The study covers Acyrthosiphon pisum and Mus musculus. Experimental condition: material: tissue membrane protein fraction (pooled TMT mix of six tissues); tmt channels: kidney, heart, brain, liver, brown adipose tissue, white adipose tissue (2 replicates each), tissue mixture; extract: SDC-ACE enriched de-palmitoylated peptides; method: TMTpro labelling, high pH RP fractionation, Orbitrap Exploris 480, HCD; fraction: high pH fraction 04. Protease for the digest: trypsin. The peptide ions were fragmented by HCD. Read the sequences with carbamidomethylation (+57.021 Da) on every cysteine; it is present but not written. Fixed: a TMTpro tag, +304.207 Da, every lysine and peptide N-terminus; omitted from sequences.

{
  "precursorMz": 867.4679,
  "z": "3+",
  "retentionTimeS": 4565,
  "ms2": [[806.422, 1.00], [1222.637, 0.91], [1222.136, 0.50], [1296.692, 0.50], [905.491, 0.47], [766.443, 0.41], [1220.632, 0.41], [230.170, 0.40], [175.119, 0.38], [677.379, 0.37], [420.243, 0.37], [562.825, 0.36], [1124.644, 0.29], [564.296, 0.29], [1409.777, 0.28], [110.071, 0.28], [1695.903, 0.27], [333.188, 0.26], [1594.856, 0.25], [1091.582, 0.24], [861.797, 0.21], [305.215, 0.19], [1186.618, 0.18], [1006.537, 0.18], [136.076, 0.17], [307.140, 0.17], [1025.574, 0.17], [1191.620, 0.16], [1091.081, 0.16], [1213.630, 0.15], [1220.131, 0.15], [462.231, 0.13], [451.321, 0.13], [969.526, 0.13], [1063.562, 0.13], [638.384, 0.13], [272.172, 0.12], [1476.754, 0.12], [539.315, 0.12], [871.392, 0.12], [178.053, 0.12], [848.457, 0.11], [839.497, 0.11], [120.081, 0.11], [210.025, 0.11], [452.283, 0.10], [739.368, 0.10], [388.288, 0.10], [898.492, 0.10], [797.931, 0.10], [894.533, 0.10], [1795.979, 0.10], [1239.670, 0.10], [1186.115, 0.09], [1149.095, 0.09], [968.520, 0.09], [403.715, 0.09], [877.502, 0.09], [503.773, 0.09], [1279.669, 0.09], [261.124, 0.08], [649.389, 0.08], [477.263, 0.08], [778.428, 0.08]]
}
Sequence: DGSLEVTGQLGDVMKESAR
Probability: 99%
Also possible: n/a
Molecular formula: C97[13C]14H188N26[15N]4O38S | Monoisotopic mass: 2599.3773 Da | Precursor mass error: +1.8 ppm | Backbone bonds with an ion: 17 of 18 | Protein match: Lon protease homolog, mitochondrial (Lonp1, Q8CGK3) | Organism: Mus musculus | Precursor neutral mass: 2599.382 Da
Matched peaks: 806.422 is b5, 1222.637 is y8-17, 1296.692 is y9, 905.491 is b6, 175.119 is y1, 677.379 is b4, 420.243 is b1, 562.825 is y7^2, 1124.644 is y7, 564.296 is b3, 1409.777 is y10, 1695.903 is y13, 333.188 is y3, 1594.856 is y12, 1091.582 is y18^2+i, 861.797 is parent-17^3, 305.215 is cleaved tag, 1006.537 is b7, 1025.574 is y6, 1191.620 is b9, 1091.081 is y18^2, 1213.630 is b18^2, 462.231 is y4, 1063.562 is b8, 1476.754 is b12, 848.457 is y13^2, 797.931 is y12^2, 894.533 is y5, 1239.670 is y8, 877.502 is y5-17, 1279.669 is y9-17, 649.389 is a4, 477.263 is b2, 778.428 is a5